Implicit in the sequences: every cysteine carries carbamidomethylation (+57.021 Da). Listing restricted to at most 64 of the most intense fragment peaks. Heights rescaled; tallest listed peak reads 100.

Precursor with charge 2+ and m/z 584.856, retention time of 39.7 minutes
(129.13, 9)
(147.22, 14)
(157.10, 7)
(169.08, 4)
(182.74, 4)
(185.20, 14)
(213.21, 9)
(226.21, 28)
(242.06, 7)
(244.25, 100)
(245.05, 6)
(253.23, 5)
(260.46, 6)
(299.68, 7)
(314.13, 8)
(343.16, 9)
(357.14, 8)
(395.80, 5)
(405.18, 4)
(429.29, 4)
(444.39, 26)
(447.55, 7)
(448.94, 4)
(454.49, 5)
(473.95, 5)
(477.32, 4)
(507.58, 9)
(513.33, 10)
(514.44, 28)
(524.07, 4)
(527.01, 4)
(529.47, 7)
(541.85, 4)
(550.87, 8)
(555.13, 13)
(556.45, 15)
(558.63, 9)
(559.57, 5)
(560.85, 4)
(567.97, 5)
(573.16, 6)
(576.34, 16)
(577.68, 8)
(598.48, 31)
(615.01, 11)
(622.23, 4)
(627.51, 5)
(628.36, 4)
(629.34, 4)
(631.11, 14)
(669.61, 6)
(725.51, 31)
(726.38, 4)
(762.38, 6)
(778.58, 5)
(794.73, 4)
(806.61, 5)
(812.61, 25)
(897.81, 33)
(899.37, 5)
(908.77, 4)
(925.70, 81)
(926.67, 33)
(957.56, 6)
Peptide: RIVIQDSLPK (99%)
Modified residues: none | Molecular formula: C52H93N15O15 | Backbone bonds with an ion: 4 of 9 | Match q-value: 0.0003
Peak identities: 129.13 = a1 or y1-18, 147.22 = y1, 226.21 = y2-18, 244.25 = y2, 253.23 = b2-17, 444.39 = y4, 454.49 = a4, 725.51 = b6, 726.38 = b6 M+1, 812.61 = b7, 925.70 = b8, 926.67 = b8 M+1

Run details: In terms of species, the sample is from Methylorubrum extorquens PA1. Digested with trypsin. Tandem mass spectra were obtained on Orbitrap Fusion by means of HCD fragmentation. Fragment tolerance: 0.5 m/z.